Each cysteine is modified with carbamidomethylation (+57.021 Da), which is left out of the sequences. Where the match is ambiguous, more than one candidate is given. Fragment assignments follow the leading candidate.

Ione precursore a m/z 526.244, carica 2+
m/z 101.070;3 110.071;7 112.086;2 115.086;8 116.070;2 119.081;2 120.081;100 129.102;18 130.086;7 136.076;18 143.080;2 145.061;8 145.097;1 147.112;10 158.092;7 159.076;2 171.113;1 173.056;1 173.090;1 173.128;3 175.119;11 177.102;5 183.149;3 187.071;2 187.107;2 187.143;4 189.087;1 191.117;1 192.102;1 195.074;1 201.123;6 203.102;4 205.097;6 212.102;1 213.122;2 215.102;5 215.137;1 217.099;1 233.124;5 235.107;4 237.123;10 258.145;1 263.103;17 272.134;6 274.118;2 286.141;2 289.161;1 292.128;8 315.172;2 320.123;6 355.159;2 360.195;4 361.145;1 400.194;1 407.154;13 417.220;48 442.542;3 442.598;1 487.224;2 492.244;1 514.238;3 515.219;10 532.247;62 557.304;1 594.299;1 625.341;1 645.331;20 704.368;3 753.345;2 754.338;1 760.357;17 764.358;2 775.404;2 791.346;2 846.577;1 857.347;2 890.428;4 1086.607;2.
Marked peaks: 175.12 (y1 +R), 289.16 (y3 +GG), 360.20 (y4 +A), 417.22 (y5 +G), 532.25 (y6 +N[+0.9840]), 645.33 (y7 +I), 760.36 (y8 +D), 145.06 (b2 +SG), 292.13 (b3 +F), 407.15 (b4 +D), 158.09 (y1-NH3), 272.13 (y3-NH3), 400.19 (y5-NH3), 515.22 (y6-NH3), 274.12 (b3-H2O), 173.06 (int. N[+0.9840]G), 177.10 (int. GF-CO), 205.10 (int. GF), 235.11 (int. FD-CO), 263.10 (int. FD), 286.14 (int. IN[+0.9840]G), 320.12 (int. GFD), 112.09 (immonium R-NH3), 120.08 (immonium F)
Proposed sequence: SGFDIN[+0.9840]GAGGR
Conf.: 99%
Alternatives: none close
Modifications: deamidation on N6
Intensity explained: 67%
Bonds covered: 8 of 10
From protein: Polymorphic outer membrane protein (HMPREF9195_00209, A0AA87NVD5)
Residues: 237-247
Neutral mass: 1050.473 Da
Residues whose order the peaks leave open: S1-G2

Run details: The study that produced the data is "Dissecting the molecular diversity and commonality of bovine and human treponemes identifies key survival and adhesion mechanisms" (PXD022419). The sample: material: cell pellet. The peptides come from proteins digested with trypsin. The experiment used Q Exactive as its mass spectrometer.